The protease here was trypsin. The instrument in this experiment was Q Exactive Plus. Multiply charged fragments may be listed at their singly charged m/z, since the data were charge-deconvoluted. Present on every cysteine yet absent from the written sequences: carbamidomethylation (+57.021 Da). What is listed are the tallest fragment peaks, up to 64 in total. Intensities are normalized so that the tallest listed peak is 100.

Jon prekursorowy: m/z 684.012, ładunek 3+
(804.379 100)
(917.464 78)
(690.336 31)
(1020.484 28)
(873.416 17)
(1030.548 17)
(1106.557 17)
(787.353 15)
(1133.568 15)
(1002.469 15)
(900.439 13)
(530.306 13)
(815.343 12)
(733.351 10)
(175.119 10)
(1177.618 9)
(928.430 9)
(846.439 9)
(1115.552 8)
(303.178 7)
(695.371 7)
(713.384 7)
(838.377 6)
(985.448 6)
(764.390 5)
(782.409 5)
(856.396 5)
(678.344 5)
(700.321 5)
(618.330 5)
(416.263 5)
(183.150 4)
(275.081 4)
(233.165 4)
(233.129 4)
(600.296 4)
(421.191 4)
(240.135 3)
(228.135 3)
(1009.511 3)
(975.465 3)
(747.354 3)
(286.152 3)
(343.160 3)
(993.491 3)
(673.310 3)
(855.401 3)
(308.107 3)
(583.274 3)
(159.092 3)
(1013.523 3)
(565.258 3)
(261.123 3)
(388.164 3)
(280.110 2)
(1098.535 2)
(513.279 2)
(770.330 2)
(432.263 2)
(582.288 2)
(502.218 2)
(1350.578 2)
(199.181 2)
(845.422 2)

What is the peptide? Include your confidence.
{"EKLDNLCFIINCNLQR": "99%"}

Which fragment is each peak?
y1 (175.119), y2 (303.178), y3 (416.263), y4 (530.306), y5 (690.336), y6 (804.379), y7 (917.464), y8 (1030.548), y9 (1177.618), b5 (600.296), b6 (713.384), b7 (873.416), b8 (1020.484), b9 (1133.568), y2-NH3 (286.152), y4-NH3 (513.279), y5-NH3 (673.310), y6-NH3 (787.353), y7-NH3 (900.439), y8-NH3 (1013.523), b2-H2O (240.135), b5-H2O (582.288), b5-NH3 (583.274), b6-H2O (695.371), b7-H2O (855.401), b7-NH3 (856.396), b8-H2O (1002.469), b9-H2O (1115.552), a7 (845.422), prec-NH3 3+ (678.344), int(NL) (228.135), int(NC) (275.081), int(CF-CO) (280.110), int(CF) (308.107), int(LDN) (343.160), int(NLC) (388.164), int(LCF) (421.191)